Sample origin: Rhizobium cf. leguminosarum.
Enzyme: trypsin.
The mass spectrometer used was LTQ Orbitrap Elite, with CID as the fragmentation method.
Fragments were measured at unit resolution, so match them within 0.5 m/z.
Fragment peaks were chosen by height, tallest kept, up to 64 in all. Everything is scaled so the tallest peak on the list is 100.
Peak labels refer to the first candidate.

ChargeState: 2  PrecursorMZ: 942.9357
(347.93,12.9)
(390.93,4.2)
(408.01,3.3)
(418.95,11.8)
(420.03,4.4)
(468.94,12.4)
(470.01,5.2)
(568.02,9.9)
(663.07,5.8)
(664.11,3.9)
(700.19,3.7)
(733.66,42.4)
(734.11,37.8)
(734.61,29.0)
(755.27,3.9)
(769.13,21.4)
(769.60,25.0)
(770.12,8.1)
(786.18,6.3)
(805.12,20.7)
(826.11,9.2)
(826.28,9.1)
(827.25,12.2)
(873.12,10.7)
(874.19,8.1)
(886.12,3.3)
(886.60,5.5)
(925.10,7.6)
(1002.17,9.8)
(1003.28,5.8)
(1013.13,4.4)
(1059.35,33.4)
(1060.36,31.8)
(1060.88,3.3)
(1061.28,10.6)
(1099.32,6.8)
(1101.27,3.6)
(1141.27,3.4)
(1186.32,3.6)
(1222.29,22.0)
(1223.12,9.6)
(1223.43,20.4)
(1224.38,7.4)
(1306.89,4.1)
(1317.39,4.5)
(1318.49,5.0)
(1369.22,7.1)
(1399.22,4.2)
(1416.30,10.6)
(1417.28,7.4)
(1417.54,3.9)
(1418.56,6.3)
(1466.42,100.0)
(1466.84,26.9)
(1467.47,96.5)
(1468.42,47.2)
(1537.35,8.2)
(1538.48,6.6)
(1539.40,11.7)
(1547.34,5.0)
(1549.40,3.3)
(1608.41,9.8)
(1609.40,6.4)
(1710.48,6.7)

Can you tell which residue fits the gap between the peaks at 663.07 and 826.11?
Measured gap 163.04 versus residue mass 163.06: a match to tyrosine (Y).

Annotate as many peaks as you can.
{"b3": 347.93, "a4": 390.93, "b4": 418.95, "b4 M+1": 420.03, "y3": 468.94, "y3 M+1": 470.01, "y4": 568.02, "b6": 663.07, "y12 2+": 733.66, "y13 2+": 769.60, "y6": 786.18, "y14 2+": 805.12, "b7": 826.11, "y7": 873.12, "y15 2+": 886.12, "y8": 1002.17, "y8 M+1": 1003.28, "y9": 1059.35, "b10": 1099.32, "b11": 1186.32, "y10": 1222.29, "y10 M+1": 1223.12, "b12": 1317.39, "y11": 1369.22, "b13": 1416.30, "b13 M+1": 1417.28, "y12": 1466.42, "y13": 1537.35, "y13 M+1": 1538.48, "b14": 1547.34, "y14": 1608.41, "y14 M+1": 1609.40, "b15": 1710.48}

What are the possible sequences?
LYAAPFYGESSMVMYR
Estimated confidence: firm

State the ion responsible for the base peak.
m/z 1466.42 is due to y12, that is, the last 12 residues (PFYGESSMVMYR), charge 1+.